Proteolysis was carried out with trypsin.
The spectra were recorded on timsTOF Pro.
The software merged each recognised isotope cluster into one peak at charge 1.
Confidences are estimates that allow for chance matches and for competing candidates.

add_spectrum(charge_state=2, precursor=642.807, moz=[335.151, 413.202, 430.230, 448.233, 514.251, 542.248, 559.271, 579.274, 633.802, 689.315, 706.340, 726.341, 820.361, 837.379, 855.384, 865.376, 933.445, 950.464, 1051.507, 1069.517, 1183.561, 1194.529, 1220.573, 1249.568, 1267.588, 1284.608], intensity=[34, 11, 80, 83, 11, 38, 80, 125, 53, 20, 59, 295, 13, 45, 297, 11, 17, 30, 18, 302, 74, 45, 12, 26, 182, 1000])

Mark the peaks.
y2 +C[+57.0215]R 335.15, y3 +L 448.23, y4 +M 579.27, y5 +F 726.34, y6 +E 855.38, y7 +K[+86.0368] 1069.52, y8 +N 1183.56, b3 +TNK[+86.0368] 430.23, b4 +E 559.27, b5 +F 706.34, b6 +M 837.38, b7 +L 950.46, y7-H2O 1051.51, b3-NH3 413.20, b4-NH3 542.25, b5-NH3 689.32, b6-NH3 820.36, b7-NH3 933.45, precursor-H2O^2+ 633.80, precursor 1284.61

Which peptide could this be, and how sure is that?
TNK[+86.0368]EFMLC[+57.0215]R
Confidence: very likely, 90%

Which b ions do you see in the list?
b3, b4, b5, b6 and b7.

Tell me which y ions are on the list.
y2, y3, y4, y5, y6, y7 and y8.

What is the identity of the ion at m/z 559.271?
The ion b4 gives the peak at m/z 559.271; it corresponds to the first 4 residues (TNKE), charge 1+.